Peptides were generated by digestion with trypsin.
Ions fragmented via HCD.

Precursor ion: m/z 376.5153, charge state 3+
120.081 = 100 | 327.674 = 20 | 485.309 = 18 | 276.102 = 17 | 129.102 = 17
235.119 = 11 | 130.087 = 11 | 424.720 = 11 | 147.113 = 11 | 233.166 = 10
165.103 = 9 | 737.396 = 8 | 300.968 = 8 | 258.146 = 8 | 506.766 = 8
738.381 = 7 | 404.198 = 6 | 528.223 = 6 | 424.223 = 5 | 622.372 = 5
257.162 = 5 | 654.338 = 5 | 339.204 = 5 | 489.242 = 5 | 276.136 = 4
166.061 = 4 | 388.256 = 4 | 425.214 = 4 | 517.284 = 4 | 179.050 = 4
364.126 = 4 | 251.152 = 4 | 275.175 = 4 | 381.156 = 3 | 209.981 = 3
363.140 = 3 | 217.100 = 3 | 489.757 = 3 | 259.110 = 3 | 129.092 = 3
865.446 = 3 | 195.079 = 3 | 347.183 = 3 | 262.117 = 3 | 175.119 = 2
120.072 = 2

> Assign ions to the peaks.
{"y1 +C(cam)": 179.050, "y2 +P": 276.102, "y3 +K": 404.198, "y4 +L": 517.284, "y5 +H": 654.338, "y5++": 327.674, "b2 +FN": 262.117, "internal PH": 235.119, "internal HL": 251.152, "Imm-F": 120.081}

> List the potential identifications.
FNDPHLKPC(cam)
Probability correct: 99%